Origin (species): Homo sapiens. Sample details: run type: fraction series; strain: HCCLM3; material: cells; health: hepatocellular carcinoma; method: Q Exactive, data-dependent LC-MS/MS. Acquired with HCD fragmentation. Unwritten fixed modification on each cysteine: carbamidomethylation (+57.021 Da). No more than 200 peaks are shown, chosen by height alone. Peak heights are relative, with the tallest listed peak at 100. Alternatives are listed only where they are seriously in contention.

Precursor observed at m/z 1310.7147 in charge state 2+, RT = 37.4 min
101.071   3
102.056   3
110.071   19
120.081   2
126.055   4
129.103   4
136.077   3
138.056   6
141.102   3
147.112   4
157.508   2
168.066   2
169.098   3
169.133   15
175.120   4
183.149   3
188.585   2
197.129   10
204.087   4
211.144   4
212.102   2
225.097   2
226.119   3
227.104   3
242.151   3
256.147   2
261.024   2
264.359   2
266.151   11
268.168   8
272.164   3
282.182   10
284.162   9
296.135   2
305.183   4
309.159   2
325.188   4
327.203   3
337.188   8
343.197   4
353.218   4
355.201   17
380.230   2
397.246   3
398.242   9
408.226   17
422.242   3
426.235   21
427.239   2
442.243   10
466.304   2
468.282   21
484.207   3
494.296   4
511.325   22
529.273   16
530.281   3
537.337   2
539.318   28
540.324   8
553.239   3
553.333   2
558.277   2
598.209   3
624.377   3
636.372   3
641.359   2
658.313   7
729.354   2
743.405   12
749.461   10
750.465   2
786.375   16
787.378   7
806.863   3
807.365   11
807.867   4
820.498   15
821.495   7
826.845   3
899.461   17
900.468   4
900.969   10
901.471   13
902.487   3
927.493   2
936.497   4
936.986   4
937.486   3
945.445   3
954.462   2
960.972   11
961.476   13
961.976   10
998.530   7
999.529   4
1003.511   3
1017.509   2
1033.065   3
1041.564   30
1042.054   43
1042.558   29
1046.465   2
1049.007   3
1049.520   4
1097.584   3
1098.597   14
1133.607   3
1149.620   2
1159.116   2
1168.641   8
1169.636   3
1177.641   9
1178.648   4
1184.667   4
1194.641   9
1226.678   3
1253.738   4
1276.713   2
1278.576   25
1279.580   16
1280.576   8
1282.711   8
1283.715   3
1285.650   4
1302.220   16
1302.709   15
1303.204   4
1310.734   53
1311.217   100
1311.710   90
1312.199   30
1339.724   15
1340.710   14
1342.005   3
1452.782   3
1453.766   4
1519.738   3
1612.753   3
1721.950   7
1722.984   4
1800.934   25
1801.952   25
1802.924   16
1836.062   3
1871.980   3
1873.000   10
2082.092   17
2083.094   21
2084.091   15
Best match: APVSALPLAPNHLGGGAVVLGAESHASK, probability 0.99
Theoretical neutral mass: 2619.4133 Da
Precursor mass error: +0.6 ppm
Matched intensity: 47%
Protein's organism: Homo sapiens
Neutral mass: 2619.415 Da
Residues the ladder does not order: A1-P2, P10-H12, A26-S27
What each peak is: 147.112 [y1] | 305.183 [y3] | 442.243 [y4] | 529.273 [y5] | 658.313 [y6] | 729.354 [y7] | 786.375 [y8] | 899.461 [y9] | 998.530 [y10] | 1097.584 [y11] | 1339.724 [y15] | 1800.934 [y19] | 900.969 [y19^2+] | 1871.980 [y20] | 936.497 [y20^2+] | 2082.092 [y22] | 1041.564 [y22^2+] | 1133.607 [y24^2+] | 1226.678 [y26^2+] | 169.098 [b2] | 268.168 [b3] | 355.201 [b4] | 426.235 [b5] | 539.318 [b6] | 636.372 [b7] | 749.461 [b8] | 820.498 [b9] | 1168.641 [b12] | 1452.782 [b16] | 1721.950 [b19] | 129.103 [y1-18] | 927.493 [y20-18^2+] | 1033.065 [y22-17^2+] | 337.188 [b4-18] | 408.226 [b5-18] | 1149.620 [b25-18^2+] | 141.102 [a2] | 327.203 [a4] | 398.242 [a5] | 511.325 [a6] | 1302.220 [p-17^2+] | 169.133 [internal PV-28] | 183.149 [internal LP-28] | 197.129 [internal PV] | 211.144 [internal LP] | 212.102 [internal PN] | 225.097 [internal SH] | 242.151 [internal LGA] | 266.151 [internal PVS-18] | 282.182 [internal ALP] | 284.162 [internal PVS] | 296.135 [internal SHA] | 468.282 [internal PVSAL] | 102.056 [imm. E] | 110.071 [imm. H] | 427.239 [b5 isotope] | 530.281 [y5 isotope] | 540.324 [b6 isotope] | 750.465 [b8 isotope] | 787.378 [y8 isotope] | 821.495 [b9 isotope] | 900.468 [y9 isotope] | 901.471 [y19^2+ isotope] | 999.529 [y10 isotope] | 1169.636 [b12 isotope] | 1801.952 [y19 isotope] | 2083.094 [y22 isotope] | 2084.091 [y22 2nd isotope]